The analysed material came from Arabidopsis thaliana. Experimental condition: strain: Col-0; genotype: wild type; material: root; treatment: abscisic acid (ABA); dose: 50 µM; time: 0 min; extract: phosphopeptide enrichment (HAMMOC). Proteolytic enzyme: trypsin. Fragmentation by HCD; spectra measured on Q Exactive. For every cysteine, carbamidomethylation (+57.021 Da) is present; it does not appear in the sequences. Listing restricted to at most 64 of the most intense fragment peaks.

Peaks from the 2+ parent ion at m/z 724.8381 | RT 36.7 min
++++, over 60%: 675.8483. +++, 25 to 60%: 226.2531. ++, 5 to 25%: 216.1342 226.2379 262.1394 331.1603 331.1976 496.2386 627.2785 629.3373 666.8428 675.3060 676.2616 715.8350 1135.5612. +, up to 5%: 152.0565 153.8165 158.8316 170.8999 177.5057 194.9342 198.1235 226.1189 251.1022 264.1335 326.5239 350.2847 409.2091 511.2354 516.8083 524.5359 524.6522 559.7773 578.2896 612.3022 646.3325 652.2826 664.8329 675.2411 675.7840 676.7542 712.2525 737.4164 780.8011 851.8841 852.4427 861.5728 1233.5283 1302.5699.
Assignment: SKDS(ph)VDKISFDK (confidence 99%)
Molecular formula: C59H98N15O25P; Theoretical neutral mass: 1447.6596 Da
Assigned peaks: 198.1235 b2-H2O, 216.1342 b2, 262.1394 y2, 331.1603 b3, 409.2091 y3, 496.2386 y4, 675.8483 prec-H3PO4^2, 712.2525 b6, 715.8350 prec-H2O^2, 737.4164 y6, 852.4427 y7, 1135.5612 y10-H3PO4, 1233.5283 y10